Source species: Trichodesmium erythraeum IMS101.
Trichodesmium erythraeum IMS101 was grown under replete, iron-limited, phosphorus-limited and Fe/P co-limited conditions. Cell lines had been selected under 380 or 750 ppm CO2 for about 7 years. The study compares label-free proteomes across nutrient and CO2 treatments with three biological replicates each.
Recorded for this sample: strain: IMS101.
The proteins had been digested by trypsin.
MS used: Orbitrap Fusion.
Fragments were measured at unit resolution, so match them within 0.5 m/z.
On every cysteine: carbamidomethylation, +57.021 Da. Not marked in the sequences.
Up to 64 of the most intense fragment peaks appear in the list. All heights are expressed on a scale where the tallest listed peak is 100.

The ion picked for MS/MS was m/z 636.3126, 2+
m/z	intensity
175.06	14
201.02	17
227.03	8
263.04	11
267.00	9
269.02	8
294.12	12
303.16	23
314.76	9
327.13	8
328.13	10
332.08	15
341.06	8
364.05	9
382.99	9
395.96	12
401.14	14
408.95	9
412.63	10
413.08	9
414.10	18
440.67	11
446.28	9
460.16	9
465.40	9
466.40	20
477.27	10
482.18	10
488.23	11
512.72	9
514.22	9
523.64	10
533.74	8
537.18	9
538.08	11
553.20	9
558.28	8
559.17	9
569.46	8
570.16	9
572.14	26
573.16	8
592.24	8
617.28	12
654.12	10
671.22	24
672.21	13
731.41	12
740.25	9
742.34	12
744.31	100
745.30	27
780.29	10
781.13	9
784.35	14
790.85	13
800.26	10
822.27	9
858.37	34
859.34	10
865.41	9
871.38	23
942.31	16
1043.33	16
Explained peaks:
175.06 y1
401.14 y3
744.31 y6
858.37 y7
414.10 b3
871.38 b7
745.30 y6 M+1
859.34 y7 M+1
Candidates: {"FEHNPVFPER": "90%"}
PTMs: none
Matched intensity: 28%
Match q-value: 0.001
Source protein: Diaminopimelate epimerase (dapF, Q116P1)
Position in protein: 184-193
Organism: Trichodesmium erythraeum
Precursor neutral mass: 1270.611 Da
Order taken from the database: F1-H3, P5-F7, P8-E9